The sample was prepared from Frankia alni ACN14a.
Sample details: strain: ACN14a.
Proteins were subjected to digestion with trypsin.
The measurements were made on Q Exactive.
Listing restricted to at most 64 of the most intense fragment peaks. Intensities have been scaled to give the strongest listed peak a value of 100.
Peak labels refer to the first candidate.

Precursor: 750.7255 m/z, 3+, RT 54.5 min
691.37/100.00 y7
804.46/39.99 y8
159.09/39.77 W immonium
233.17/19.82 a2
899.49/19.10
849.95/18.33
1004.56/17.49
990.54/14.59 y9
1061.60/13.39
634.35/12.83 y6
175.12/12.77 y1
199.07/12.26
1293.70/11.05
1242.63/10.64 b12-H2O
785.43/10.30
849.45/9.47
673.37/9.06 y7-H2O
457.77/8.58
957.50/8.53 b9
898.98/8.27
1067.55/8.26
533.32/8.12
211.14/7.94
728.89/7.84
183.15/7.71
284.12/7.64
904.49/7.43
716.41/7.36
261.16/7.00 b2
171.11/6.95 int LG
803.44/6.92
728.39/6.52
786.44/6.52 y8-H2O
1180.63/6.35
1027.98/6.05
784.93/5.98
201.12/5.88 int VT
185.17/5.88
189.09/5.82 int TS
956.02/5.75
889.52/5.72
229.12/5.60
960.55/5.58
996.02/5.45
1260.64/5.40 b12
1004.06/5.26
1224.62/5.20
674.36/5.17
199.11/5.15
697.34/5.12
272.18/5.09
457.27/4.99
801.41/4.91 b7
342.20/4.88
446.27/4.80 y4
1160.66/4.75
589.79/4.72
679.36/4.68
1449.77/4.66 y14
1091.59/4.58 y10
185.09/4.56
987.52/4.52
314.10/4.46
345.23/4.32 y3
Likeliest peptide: LFGFAQHGVTTTWLGTSTGLR (99%)
Elemental formula: C103H156N28O29
Theoretical neutral mass: 2249.1593 Da
Backbone bonds with an ion: 11 of 20
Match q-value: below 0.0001
Source protein: Peptidase (FRAAL6598, Q0RBG5)
Location: 192-212
Precursor neutral mass: 2249.155 Da